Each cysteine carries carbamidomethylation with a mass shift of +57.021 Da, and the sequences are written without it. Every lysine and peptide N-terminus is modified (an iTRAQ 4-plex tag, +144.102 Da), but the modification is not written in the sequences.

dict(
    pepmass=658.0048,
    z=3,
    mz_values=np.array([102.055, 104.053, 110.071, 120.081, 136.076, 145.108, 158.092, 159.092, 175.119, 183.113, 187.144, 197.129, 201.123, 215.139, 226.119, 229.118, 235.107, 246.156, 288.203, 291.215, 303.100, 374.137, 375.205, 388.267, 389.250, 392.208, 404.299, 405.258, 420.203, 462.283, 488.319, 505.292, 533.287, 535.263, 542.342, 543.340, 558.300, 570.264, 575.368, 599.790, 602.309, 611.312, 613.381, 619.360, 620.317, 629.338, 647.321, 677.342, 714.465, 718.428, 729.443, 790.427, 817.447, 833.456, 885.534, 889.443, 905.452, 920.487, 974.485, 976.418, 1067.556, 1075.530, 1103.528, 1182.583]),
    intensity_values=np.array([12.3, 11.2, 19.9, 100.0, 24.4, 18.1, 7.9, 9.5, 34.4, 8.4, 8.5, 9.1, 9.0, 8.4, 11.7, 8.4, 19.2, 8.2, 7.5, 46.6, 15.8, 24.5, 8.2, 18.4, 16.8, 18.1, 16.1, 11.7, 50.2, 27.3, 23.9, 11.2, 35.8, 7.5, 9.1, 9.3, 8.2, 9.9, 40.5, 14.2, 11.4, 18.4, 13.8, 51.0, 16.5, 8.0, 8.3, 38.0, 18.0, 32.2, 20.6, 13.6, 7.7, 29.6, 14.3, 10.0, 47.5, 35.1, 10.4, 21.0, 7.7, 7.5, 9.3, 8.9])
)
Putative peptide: SGMISGLDFSDVMVTIR (very strong)
Mods: only the fixed ones
Molecular formula: C82[13C]3H142N21[15N]O27S2
Calculated monoisotopic mass: 1970.9927 Da
Mass error: -0.1 ppm
Backbone bonds with an ion: 14 of 16
Taxon: Mus musculus
Precursor neutral mass: 1970.993 Da
Fragment matches: 120.08 is imm. F, 619.36 is y5, 420.20 is b3, 905.45 is b8, 677.34 is b6, 533.29 is b4, 920.49 is y8, 175.12 is y1, 718.43 is y6, 833.46 is y7, 488.32 is y4, 235.11 is int. FS, 145.11 is whole tag, 392.21 is a3, 389.25 is y3, 620.32 is b5, 790.43 is b7, 602.31 is b5-H2O, 505.29 is a4, 104.05 is imm. M, 197.13 is int. TI-H2O, 201.12 is int. IS, 1182.58 is y10, 187.14 is int. TI-CO, 183.11 is int. IS-H2O, 215.14 is int. TI, 229.12 is int. LD, 158.09 is y1-NH3, 1067.56 is y9, 288.20 is y2

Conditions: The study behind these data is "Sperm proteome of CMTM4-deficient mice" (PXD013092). The sample comes from Mus musculus. Experimental condition: material: sperm; itraq mix: Cmtm4 knockout and wild type. Proteins were proteolysed with trypsin. These spectra were measured on Q Exactive.